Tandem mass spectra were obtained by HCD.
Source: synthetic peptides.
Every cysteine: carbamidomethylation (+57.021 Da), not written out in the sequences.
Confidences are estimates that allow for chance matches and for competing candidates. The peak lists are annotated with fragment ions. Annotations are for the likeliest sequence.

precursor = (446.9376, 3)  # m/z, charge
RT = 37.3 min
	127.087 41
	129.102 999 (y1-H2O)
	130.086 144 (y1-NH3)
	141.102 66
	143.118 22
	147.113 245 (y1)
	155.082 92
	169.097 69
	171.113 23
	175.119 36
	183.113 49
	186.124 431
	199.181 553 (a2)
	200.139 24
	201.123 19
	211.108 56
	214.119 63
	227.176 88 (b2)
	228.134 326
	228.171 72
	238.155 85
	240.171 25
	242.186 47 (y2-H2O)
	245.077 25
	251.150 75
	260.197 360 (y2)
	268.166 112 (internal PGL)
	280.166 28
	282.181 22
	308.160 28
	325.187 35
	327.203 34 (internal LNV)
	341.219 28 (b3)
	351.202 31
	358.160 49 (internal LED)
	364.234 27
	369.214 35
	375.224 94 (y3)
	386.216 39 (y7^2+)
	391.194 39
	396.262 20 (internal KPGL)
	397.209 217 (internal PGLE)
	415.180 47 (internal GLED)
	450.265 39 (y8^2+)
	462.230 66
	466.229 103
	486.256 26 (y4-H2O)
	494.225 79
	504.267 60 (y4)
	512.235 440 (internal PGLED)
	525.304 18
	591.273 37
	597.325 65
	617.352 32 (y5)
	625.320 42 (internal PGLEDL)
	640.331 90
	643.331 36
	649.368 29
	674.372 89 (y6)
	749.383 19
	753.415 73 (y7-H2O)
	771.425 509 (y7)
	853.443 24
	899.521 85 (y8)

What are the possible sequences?
LLNVKPGLEDLK - confident
Probable second peptide in the scan: LHLGLDVEASER [z=3] - y1 175.119, b2 251.150, b3 364.234, y3 391.194, y4 462.230, y5 591.273, b6 649.368